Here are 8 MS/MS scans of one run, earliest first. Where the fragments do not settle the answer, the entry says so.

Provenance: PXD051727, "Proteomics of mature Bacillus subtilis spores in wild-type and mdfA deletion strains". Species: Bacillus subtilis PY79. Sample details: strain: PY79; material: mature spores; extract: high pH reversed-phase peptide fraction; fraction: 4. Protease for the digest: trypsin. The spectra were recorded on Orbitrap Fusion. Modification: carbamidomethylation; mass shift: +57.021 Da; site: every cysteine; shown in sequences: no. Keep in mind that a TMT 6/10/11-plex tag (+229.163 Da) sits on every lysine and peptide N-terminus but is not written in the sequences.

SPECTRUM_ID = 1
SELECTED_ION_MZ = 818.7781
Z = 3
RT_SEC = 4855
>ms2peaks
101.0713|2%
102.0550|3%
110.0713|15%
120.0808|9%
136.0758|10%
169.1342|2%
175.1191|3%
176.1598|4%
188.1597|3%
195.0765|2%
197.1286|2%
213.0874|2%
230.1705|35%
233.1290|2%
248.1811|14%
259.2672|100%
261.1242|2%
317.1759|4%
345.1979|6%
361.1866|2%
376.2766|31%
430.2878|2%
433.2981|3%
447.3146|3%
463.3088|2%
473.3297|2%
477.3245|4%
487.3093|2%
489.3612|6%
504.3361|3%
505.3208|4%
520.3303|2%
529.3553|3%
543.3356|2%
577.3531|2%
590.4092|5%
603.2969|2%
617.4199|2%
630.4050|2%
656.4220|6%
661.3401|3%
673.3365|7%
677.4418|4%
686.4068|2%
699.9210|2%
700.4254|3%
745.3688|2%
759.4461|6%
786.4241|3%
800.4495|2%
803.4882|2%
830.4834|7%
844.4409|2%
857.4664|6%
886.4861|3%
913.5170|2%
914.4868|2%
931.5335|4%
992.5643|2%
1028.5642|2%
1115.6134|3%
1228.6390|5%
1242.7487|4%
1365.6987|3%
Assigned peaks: y1 at 376.2766 | y2 at 489.3612 | y3 at 590.4092 | y4 at 677.4418 | y6 at 992.5643 | b2 at 430.2878 | b3 at 529.3553 | b4 at 630.4050 | b5 at 759.4461 | b6 at 830.4834 | b7 at 931.5335 | b7-H2O at 913.5170 | Imm-E at 102.0550 | tag ion at 230.1705
Best hit: SIVTEATETSNVEWSTLK as its M+1 isotope, fairly confident, 95%
Formula: C102[13C]8H179N23[15N]2O37
Calculated monoisotopic mass: 2452.3103 Da
Explained intensity: 29%
Protein match: Ribonuclease J2 (rnjB, O31760)
Organism: Bacillus subtilis
Measured neutral mass: 2453.312 Da (M+1 peak)

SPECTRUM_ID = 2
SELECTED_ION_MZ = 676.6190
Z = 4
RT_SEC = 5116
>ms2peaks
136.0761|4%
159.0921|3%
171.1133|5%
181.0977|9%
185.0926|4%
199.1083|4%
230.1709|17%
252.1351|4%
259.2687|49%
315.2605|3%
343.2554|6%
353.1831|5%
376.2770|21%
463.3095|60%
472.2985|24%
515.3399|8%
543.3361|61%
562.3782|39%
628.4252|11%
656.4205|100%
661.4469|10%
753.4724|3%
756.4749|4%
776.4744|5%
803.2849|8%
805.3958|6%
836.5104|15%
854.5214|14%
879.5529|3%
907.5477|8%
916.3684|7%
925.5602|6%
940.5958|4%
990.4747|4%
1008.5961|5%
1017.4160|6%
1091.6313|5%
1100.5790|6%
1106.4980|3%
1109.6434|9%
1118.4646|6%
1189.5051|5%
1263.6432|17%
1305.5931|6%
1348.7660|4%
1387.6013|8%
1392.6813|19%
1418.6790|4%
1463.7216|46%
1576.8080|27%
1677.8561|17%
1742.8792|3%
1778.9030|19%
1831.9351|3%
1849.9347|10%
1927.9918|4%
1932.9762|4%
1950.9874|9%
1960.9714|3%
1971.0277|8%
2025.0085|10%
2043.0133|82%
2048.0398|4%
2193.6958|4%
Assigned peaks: no assignments
Best hit: no confident match
Measured neutral mass: 2702.447 Da

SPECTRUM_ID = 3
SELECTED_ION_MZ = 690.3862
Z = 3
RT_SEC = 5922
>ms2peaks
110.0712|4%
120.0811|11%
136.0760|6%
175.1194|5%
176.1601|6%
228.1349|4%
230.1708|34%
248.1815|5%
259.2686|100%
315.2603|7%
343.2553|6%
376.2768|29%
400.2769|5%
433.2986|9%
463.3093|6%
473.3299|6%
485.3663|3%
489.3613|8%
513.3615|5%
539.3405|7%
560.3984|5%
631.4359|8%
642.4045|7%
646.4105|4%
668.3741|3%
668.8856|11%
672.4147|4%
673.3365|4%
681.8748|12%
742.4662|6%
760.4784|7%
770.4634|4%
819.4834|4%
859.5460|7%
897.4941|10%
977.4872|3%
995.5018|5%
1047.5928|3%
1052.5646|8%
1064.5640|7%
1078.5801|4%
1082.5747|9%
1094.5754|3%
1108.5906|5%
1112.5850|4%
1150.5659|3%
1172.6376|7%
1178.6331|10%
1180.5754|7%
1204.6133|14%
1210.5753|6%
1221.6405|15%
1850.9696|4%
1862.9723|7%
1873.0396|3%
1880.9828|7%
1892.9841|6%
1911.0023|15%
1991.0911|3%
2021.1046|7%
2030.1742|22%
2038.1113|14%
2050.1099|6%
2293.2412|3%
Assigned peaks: y1 at 376.2768 | y2 at 489.3613 | y3 at 560.3984 | y4 at 631.4359 | y5 at 760.4784 | y6 at 859.5460 | b1 at 343.2553 | b2 at 400.2769 | b3 at 513.3615 | b4 at 642.4045 | b5 at 770.4634 | y5-H2O at 742.4662 | y7-NH3 at 995.5018 | a1 at 315.2603 | a3 at 485.3663 | tag ion at 230.1708
Best hit: IGIEQSLSDVEAALK, carrying a potassium ion in place of a proton (+37.956 Da) at an undetermined site, fairly confident, 90%
Protein match: UPF0180 protein YkuS (ykuS, O34783)
Organism: Bacillus subtilis
Measured neutral mass: 2068.137 Da

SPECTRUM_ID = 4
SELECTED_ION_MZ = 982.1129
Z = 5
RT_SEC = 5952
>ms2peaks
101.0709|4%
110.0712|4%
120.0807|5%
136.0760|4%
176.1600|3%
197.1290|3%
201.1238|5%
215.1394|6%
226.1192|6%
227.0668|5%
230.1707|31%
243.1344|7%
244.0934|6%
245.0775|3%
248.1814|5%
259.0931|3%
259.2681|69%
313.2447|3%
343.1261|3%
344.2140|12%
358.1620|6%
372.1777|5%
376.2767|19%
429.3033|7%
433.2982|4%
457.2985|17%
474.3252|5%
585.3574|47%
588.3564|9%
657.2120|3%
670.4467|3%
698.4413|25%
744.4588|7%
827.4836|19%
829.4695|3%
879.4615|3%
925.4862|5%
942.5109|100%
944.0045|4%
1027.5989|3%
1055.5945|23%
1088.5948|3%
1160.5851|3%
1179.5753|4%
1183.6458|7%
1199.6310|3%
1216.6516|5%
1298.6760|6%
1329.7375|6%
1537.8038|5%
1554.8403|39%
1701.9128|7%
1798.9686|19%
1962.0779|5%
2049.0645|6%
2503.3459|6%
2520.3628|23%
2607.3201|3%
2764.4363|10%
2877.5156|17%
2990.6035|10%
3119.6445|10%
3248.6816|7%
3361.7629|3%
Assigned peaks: y1 at 376.2767 | y3 at 588.3564 | y4 at 744.4588 | y7 at 1088.5948 | y8 at 1216.6516 | y9 at 1329.7375 | y11 at 1554.8403 | y12 at 1701.9128 | y13 at 1798.9686 | y15 at 2049.0645 | y17 at 2520.3628 | y19 at 2764.4363 | y20 at 2877.5156 | y21 at 2990.6035 | y22 at 3119.6445 | y23 at 3248.6816 | y24 at 3361.7629 | b1 at 344.2140 | b2 at 457.2985 | b3 at 585.3574 | b4 at 698.4413 | b5 at 827.4836 | b6 at 942.5109 | b7 at 1055.5945 | b8 at 1183.6458 | b9 at 1298.6760 | y8-NH3 at 1199.6310 | y17-NH3 at 2503.3459 | b6-NH3 at 925.4862 | a2 at 429.3033 | a4 at 670.4467 | a7 at 1027.5989 | int. TL-H2O at 197.1290 | int. TL at 215.1394 | int. PQ at 226.1192 | int. ED-H2O at 227.0668 | int. LE at 243.1344 | int. QD at 244.0934 | int. ED at 245.0775 | int. EE at 259.0931 | int. LED at 358.1620 | int. LEE at 372.1777 | Imm-Q at 101.0709 | Imm-F at 120.0807 | Imm-Y at 136.0760 | tag ion at 230.1707
Best hit: NIQLEDIQDSGTLEELIEDNKYSPFPQIQNTERPDK as its M+2 isotope, confident, 98%
Formula: C206[13C]12H346N51[15N]3O73
Calculated monoisotopic mass: 4903.5336 Da
Explained intensity: 81%
Protein match: Spore germination protein A1 (gerAA, P07868)
Organism: Bacillus subtilis
Measured neutral mass: 4905.528 Da (M+2 peak)

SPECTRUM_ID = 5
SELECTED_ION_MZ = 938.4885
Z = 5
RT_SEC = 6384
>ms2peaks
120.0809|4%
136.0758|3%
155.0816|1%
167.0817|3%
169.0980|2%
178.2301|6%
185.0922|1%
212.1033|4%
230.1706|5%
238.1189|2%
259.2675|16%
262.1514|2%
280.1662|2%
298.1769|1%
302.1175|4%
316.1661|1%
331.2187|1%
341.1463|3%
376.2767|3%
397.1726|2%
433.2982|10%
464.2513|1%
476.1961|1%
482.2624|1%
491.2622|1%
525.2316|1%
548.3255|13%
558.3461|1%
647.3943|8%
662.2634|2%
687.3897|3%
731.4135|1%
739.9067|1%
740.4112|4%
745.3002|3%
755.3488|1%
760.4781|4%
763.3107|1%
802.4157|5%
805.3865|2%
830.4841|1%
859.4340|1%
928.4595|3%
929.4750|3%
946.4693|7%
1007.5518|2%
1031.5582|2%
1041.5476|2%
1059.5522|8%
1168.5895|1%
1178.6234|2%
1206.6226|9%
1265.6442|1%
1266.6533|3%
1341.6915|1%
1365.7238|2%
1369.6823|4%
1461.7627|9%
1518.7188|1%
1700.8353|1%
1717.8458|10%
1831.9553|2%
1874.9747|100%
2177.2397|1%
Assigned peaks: y1 at 376.2767 | y2 at 433.2982 | y3 at 548.3255 | y4 at 647.3943 | y5 at 760.4781 | b1 at 331.2187 | b3 at 558.3461 | b4 at 687.3897 | b5 at 802.4157 | b6 at 859.4340 | b7 at 946.4693 | b8 at 1059.5522 | b9 at 1206.6226 | b10 at 1369.6823 | y17-H2O^2+ at 1007.5518 | b7-H2O at 928.4595 | b8-H2O at 1041.5476 | a8 at 1031.5582 | a9 at 1178.6234 | a10 at 1341.6915 | int. PSL-H2O at 280.1662 | int. PSL at 298.1769 | int. PAF at 316.1661 | int. PEN at 341.1463 | int. PAFC at 476.1961 | int. PSPSL at 482.2624 | int. PENPS at 525.2316 | int. PAFCGE at 662.2634 | Imm-F at 120.0809 | Imm-Y at 136.0758 | tag ion at 230.1706
Best hit: TINEDGSLFYPSAPENPSPSLPNPSIVPAFCGETILVN(+0.98)GK, fairly confident, 90%
Formula: C205[13C]8H329N47[15N]2O67S
Calculated monoisotopic mass: 4687.3773 Da
Explained intensity: 38%
Protein match: Laccase (cotA, P07788)
Organism: Bacillus subtilis
Measured neutral mass: 4687.406 Da

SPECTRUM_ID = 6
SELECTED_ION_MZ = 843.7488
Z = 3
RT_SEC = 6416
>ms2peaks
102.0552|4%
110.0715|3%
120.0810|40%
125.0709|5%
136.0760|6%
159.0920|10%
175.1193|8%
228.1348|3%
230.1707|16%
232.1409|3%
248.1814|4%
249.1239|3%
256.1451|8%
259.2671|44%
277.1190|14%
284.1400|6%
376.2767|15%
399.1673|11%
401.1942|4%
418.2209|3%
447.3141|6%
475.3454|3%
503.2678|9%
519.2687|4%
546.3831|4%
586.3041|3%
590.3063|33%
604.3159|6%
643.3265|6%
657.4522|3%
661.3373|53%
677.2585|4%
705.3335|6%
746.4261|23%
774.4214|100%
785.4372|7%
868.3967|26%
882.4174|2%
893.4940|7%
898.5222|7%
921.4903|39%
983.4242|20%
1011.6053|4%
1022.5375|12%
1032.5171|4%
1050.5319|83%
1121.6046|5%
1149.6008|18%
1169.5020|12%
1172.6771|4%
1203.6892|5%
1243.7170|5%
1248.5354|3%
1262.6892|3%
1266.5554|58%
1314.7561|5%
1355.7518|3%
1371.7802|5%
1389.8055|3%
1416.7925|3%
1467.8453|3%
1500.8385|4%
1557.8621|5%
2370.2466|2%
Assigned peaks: y1 at 175.1193 | y2 at 232.1409 | y3 at 418.2209 | y4 at 519.2687 | y5 at 590.3063 | y6 at 705.3335 | y7 at 868.3967 | y8 at 983.4242 | y9 at 1169.5020 | y10 at 1266.5554 | b3 at 503.2678 | b4 at 604.3159 | b5 at 661.3373 | b6 at 774.4214 | b7 at 921.4903 | b8 at 1050.5319 | b9 at 1149.6008 | b10 at 1262.6892 | y3-NH3 at 401.1942 | y10-H2O at 1248.5354 | b4-H2O at 586.3041 | b5-H2O at 643.3265 | b8-H2O at 1032.5171 | a6 at 746.4261 | a7 at 893.4940 | a8 at 1022.5375 | a9 at 1121.6046 | int. FE-CO at 249.1239 | int. PW-CO at 256.1451 | int. FE at 277.1190 | int. PW at 284.1400 | int. PWD at 399.1673 | int. PWDYD at 677.2585 | Imm-E at 102.0552 | Imm-F at 120.0810 | Imm-Y at 136.0760 | Imm-W at 159.0920 | tag ion at 230.1707
Best hit: SGETGLFEVIPWDYDATWGR as its M+1 isotope, confident, 99%
Formula: C114[13C]4H167N26[15N]O35
Calculated monoisotopic mass: 2527.2222 Da
Explained intensity: 81%
Protein match: Inner spore coat protein H (cotH, Q45535)
Organism: Bacillus subtilis
Measured neutral mass: 2528.225 Da (M+1 peak)

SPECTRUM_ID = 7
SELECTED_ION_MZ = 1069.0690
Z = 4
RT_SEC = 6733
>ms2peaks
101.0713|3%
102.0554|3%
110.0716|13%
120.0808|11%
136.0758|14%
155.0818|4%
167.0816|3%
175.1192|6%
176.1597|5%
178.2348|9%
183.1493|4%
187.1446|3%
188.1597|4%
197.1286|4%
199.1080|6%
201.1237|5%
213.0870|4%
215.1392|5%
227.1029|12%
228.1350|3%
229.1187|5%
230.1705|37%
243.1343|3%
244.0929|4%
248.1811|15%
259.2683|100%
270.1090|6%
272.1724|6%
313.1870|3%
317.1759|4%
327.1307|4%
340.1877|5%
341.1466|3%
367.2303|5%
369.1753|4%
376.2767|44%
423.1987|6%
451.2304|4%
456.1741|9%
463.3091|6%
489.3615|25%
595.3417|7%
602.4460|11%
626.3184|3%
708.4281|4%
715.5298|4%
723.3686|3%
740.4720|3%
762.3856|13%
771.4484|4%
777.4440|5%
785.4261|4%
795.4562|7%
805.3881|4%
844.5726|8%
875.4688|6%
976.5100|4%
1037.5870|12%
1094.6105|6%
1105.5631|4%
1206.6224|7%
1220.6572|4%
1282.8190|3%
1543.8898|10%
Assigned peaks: y1 at 376.2767 | y2 at 489.3615 | y3 at 602.4460 | y4 at 715.5298 | y5 at 844.5726 | y9 at 1282.8190 | b1 at 367.2303 | b3 at 595.3417 | b4 at 708.4281 | b5 at 795.4562 | b7 at 1037.5870 | b8 at 1094.6105 | b5-H2O at 777.4440 | b10-H2O at 1220.6572 | int. PGD at 270.1090 | int. NDP at 327.1307 | int. PEL at 340.1877 | int. PEN at 341.1466 | int. PEND at 456.1741 | Imm-E at 102.0554 | Imm-H at 110.0716 | Imm-Y at 136.0758 | tag ion at 230.1705
Best hit: HVELSLEGSGLTYEPGDSLGVYPENDPELVELLLK as its M+3 isotope, leaning, 80%; else HVELSLEGSGLTYEPGDSLGVYPEN(+0.98)DPELVELLLK as its M+2 isotope, doubtful, 5%
The 1 Da shift has two readings: isotope or deamidation.
Protein match: Sulfite reductase [NADPH] flavoprotein alpha-component (cysJ, O32214)
Organism: Bacillus subtilis
Measured neutral mass: 4272.247 Da (M+3 peak)

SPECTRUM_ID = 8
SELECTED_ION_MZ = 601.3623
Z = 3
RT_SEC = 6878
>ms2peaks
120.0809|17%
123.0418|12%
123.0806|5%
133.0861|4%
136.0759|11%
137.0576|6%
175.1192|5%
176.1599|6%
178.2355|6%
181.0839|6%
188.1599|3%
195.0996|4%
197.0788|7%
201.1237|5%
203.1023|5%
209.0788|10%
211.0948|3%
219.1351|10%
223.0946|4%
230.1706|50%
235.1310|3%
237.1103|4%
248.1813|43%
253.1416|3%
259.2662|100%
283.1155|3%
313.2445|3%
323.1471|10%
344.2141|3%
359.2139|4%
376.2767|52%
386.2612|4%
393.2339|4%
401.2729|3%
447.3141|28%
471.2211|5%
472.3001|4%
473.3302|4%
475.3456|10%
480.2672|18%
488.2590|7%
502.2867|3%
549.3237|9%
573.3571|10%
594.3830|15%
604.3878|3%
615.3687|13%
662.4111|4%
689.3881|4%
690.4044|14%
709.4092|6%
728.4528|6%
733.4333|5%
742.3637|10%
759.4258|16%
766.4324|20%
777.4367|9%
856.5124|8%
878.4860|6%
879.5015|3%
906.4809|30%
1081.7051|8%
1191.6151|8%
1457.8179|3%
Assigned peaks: y1 at 376.2767 | y2 at 475.3456 | y3 at 604.3878 | y4 at 733.4333 | b4 at 615.3687 | b5 at 728.4528 | b6 at 856.5124 | tag ion at 230.1706
Best hit: TNLGIQVIEEVK as its M+1 isotope, leaning, 80%
Measured neutral mass: 1801.065 Da (M+1 peak)